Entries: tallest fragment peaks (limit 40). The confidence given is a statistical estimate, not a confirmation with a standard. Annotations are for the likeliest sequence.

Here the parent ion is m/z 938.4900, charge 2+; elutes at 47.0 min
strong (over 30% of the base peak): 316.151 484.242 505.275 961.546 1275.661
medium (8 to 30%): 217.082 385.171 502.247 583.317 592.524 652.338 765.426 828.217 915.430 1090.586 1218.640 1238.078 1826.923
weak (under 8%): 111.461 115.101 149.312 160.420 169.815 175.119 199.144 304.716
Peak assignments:
* 175.12 = y1+
* 199.14 = VV internal
* 217.08 = b2+
* 316.15 = b3+
* 484.24 = b5-H2O+
* 502.25 = b5+
* 505.28 = y5+
* 583.32 = b6-H2O+
* 652.34 = y6+
* 765.43 = y7+
* 915.43 = b9+
* 961.55 = y9+
* 1090.59 = y10+
* 1218.64 = y11+
* 1275.66 = y12+
Sequences that fit:
1. SQ[Deamidated]VVSVGQEPVLFSGSVR, probability 99%
PTMs: deamidation on Q2 | Formula: C82H134N22O28 | Protein match: Antigen peptide transporter 2 (TAP2, Q03519) | Location: 544-561 | Taxon: Homo sapiens | Neutral mass: 1874.965 Da | Order not fixed by the main ion series: S1-Q2, V4-S5, P10-V11, S14-V17

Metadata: The sample was prepared from Homo sapiens. Fragmentation: HCD.